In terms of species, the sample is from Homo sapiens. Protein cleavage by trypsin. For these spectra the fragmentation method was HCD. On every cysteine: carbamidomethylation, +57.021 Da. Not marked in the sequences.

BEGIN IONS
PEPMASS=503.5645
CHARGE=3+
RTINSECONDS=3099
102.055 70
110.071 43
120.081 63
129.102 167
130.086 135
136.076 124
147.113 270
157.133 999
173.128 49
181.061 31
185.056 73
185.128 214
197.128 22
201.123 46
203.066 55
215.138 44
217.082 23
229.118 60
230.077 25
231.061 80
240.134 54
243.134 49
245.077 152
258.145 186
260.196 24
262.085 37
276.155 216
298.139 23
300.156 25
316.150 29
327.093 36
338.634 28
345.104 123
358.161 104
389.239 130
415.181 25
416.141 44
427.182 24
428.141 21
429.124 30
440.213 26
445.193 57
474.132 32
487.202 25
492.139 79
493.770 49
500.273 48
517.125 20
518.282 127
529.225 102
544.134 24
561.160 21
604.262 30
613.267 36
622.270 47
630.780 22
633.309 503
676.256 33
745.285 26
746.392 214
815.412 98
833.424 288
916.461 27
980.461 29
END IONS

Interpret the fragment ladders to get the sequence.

The precursor has m/z 503.5645 and charge 3+, which gives a neutral mass of 1507.672 Da.

We read the y series from the C-terminus, starting from water plus a proton (19.018):
y1 147.113: +128.095 = K
y2 276.155: +129.042 = E
y3 389.239: +113.084 = L/I
y4 518.282: +129.043 = E
y5 633.309: +115.027 = D
y6 746.392: +113.083 = L/I
y7 833.424: +87.032 = S
y8 980.461: +147.037 = M(+15.99)
Gap from the last y ion to MH+: 528.22 = an unassigned stretch

With a proton (1.007) as the starting point, the b ladder from the N-terminus reads:
b2 185.128: +184.121 = a gap that fits A + L/I (order open)
b3 300.156: +115.028 = D
b4 415.181: +115.025 = D
b5 529.225: +114.044 = N
b6 676.256: +147.031 = M(+15.99)

From these steps alone: (184.121 Da)DDNM(ox)SLDELEK. L is written for L/I.

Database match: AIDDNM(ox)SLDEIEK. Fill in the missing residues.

184.121 = AI (calculated 184.121)
The whole peptide comes to 1507.671 Da, against 1507.672 measured.

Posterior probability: 0.99
Labelled peaks: 157.13 a2 | 633.31 y5 | 833.42 y7 | 147.11 y1 | 276.16 y2 | 185.13 b2 | 746.39 y6 | 258.15 y2-H2O | 129.10 y1-H2O | 245.08 int DE | 130.09 y1-NH3 | 389.24 y3 | 518.28 y4 | 345.10 int DDN | 358.16 int LDE | 529.23 b5 | 815.41 y7-H2O | 231.06 int DD | 492.14 int DDNM(ox) | 102.06 imm. E | 229.12 int ID | 445.19 int SLDE | 203.07 int DD-CO | 173.13 int SL-CO | 243.13 int EI | 500.27 y4-H2O | 201.12 int SL | 215.14 int EI-CO | 262.09 int NM(ox) | 676.26 b6 | 980.46 y8 | 316.15 int SLD | 916.46 y8-CH4SO | 745.29 b7-H2O | 230.08 int DN | 415.18 b4 | 487.20 int DEIE | 300.16 b3 | 298.14 int SLD-H2O | 217.08 int DE-CO